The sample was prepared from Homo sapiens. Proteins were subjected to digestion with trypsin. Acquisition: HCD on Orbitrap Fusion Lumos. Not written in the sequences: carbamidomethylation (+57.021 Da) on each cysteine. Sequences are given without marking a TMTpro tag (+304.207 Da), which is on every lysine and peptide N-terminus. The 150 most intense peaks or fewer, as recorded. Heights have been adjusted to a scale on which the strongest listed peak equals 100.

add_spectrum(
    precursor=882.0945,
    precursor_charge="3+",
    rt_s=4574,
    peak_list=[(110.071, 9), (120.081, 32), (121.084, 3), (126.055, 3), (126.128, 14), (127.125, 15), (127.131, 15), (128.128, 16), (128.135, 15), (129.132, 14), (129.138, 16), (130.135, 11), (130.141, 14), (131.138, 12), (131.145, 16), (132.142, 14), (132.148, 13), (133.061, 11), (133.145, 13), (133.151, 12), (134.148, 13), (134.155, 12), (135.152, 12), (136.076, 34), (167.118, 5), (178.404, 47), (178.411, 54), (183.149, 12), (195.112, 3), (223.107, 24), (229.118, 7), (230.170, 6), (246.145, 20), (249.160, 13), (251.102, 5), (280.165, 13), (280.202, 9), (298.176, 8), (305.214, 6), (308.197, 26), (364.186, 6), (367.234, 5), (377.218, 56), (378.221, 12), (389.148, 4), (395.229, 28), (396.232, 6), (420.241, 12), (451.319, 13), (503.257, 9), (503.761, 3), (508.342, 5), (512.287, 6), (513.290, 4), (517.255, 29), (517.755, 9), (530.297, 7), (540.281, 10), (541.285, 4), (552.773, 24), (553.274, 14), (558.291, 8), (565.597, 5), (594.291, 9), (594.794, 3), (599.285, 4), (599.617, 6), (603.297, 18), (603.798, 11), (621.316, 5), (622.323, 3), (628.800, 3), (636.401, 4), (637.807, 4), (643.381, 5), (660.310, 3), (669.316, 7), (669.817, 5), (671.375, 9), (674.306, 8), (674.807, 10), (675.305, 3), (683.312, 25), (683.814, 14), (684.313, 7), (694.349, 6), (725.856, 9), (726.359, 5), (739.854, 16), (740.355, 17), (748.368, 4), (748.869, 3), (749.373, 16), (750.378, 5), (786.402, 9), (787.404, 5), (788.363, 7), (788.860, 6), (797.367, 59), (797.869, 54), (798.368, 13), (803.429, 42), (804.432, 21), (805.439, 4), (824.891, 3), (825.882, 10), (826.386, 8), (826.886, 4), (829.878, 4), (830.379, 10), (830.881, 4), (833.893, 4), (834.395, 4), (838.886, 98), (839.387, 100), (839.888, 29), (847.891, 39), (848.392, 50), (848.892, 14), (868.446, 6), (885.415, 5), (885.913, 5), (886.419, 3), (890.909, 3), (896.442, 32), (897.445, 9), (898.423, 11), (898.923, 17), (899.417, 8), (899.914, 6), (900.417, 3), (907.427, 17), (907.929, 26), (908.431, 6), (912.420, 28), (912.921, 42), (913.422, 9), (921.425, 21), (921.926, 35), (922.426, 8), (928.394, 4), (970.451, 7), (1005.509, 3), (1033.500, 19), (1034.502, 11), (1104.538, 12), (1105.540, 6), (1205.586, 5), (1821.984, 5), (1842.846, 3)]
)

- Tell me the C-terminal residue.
  Asparagine, i.e. N.

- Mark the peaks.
  110.071 = immonium H | 120.081 = immonium F | 121.084 = immonium F iso1 | 126.128 = reporter | 127.125 = reporter | 127.131 = reporter | 128.128 = reporter | 128.135 = reporter | 129.132 = reporter | 129.138 = reporter | 130.135 = reporter | 130.141 = reporter | 131.138 = reporter | 131.145 = reporter | 132.142 = reporter | 132.148 = reporter | 133.145 = reporter | 133.151 = reporter | 134.148 = reporter | 134.155 = reporter | 135.152 = reporter | 136.076 = immonium Y | 167.118 = int. PP-CO | 195.112 = int. PP | 223.107 = int. SY-CO | 229.118 = y2-NH3 | 246.145 = y2 | 251.102 = int. SY | 280.165 = int. PIS-H2O | 298.176 = int. PIS | 305.214 = tag ion | 308.197 = int. PPI | 364.186 = int. ISY | 389.148 = int. CLD | 395.229 = int. PPIS | 396.232 = int. PPIS iso1 | 420.241 = b1 | 517.255 = b6++ | 517.755 = b6++ iso1 | 552.773 = b7++ | 553.274 = b7++ iso1 | 558.291 = int. PPISY | 594.291 = b8-H2O++ | 594.794 = b8-H2O++ iso1 | 603.297 = b8++ | 603.798 = b8++ iso1 | 621.316 = b3 | 622.323 = b3 iso1 | 671.375 = int. PPISYL | 674.306 = b9-H2O++ | 674.807 = b9-H2O++ iso1 | 675.305 = b9-H2O++ iso2 | 683.312 = b9++ | 683.814 = b9++ iso1 | 684.313 = b9++ iso2 | 739.854 = b10++ | 740.355 = b10++ iso1 | 749.373 = b4 | 750.378 = b4 iso1 | 786.402 = y7-NH3 | 787.404 = y7-NH3 iso1 | 788.363 = b11-H2O++ | 788.860 = b11-H2O++ iso1 | 797.367 = b11++ | 797.869 = b11++ iso1 | 798.368 = b11++ iso2 | 803.429 = y7 | 804.432 = y7 iso1 | 805.439 = y7 iso2 | 838.886 = b12-H2O++ | 839.387 = b12-H2O++ iso1 | 839.888 = b12-H2O++ iso2 | 847.891 = b12++ | 848.392 = b12++ iso1 | 848.892 = b12++ iso2 | 868.446 = a5 | 896.442 = b5 | 897.445 = b5 iso1 | 912.420 = b13-H2O++ | 912.921 = b13-H2O++ iso1 | 913.422 = b13-H2O++ iso2 | 921.425 = b13++ | 921.926 = b13++ iso1 | 922.426 = b13++ iso2 | 1005.509 = a6 | 1033.500 = b6 | 1034.502 = b6 iso1 | 1104.538 = b7 | 1105.540 = b7 iso1 | 1205.586 = b8

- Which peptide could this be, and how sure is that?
  1. DSNQFHATCLDTFPPISYLN | secure

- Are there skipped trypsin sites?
  It has none.